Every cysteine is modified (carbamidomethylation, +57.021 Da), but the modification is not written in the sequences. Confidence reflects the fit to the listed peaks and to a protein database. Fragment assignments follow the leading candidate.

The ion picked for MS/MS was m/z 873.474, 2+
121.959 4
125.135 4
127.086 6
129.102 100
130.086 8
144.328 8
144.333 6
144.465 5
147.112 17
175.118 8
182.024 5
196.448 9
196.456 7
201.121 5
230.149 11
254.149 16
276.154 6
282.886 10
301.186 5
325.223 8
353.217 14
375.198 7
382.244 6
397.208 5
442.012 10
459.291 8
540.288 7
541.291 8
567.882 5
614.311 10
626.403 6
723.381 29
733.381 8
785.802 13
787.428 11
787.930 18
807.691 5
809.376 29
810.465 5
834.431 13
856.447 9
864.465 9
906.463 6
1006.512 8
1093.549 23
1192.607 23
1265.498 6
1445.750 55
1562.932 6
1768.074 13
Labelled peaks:
147.112 y1 +K
733.381 y9
834.431 y10 +T
1006.512 y12 +TA
1093.549 y13 +S
1192.607 y14 +V
1445.750 y17 +PGV
723.381 y17++
787.428 y18++ +K
301.186 b3 +ATK
129.102 y1-H2O
130.086 y1-NH3
864.465 prec-H2O++
254.149 int PGV
353.217 int PGVV
382.244 int KPGV
787.930 y18++ iso1
Leading candidate: ATKPGVVSTATGGATGSGVK
ID confidence: 0.90
Other contenders: none close
Modified residues: none; Calculated mass: 1744.9319 Da; Intensity explained: 58%; Cleavages seen: 8 of 19; From protein: Calpastatin (cast, A0A671UB59); Taxon: Sparus aurata; Residues whose order the peaks leave open: A1-T2, P4-V6, T9-A10, G12-V19

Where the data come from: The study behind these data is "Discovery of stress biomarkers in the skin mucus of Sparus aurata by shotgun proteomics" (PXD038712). The biological material was derived from Sparus aurata. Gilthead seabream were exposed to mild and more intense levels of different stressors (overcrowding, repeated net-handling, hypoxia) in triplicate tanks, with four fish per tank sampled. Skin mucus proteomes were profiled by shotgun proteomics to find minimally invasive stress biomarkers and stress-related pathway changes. Sample conditions: material: skin mucus; treatment: hypoxia. Proteolytic enzyme: trypsin. Spectrometer: Q Exactive.